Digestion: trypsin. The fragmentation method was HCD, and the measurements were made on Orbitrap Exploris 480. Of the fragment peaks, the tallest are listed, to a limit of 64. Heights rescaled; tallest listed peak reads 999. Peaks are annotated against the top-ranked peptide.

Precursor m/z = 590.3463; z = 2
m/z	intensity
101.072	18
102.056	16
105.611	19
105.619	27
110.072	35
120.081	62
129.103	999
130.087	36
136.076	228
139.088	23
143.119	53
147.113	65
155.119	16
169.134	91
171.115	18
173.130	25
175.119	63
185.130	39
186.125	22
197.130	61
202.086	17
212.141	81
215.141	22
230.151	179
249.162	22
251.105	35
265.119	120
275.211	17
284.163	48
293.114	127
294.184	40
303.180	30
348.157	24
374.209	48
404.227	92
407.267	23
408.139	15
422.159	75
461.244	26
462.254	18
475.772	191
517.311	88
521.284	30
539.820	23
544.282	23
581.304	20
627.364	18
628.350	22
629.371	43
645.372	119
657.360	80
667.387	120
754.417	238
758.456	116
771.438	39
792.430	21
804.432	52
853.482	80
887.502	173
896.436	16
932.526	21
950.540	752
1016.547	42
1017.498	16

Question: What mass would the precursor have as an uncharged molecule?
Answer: 1178.678 Da, i.e. (m/z − 1.00728) × 2.

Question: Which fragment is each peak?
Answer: 147.113 is y1 | 294.184 is y2 | 407.267 is y3 | 667.387 is y5 | 754.417 is y6 | 853.482 is y7 | 950.540 is y8 | 475.772 is y8++ | 539.820 is y9++ | 230.151 is b2 | 129.103 is y1-H2O | 130.087 is y1-NH3 | 932.526 is y8-H2O | 212.141 is b2-H2O | 1016.547 is b9-NH3 | 169.134 is internal-PV-CO | 197.130 is internal-PV | 284.163 is internal-PVS | 348.157 is internal-SPY | 374.209 is internal-PYI | 461.244 is internal-SPYI | 544.282 is internal-PVSPY | 657.360 is internal-PVSPYI | 120.081 is imm F | 136.076 is imm Y

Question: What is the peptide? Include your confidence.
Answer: {"TKPVSPYIFK": "high"}

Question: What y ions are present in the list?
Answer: y1, y2, y3, y5, y6, y7, y8 and y9.

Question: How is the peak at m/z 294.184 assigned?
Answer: The peak at m/z 294.184 comes from y2, that is, the last 2 residues (FK), charge 1+.

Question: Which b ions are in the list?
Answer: b2.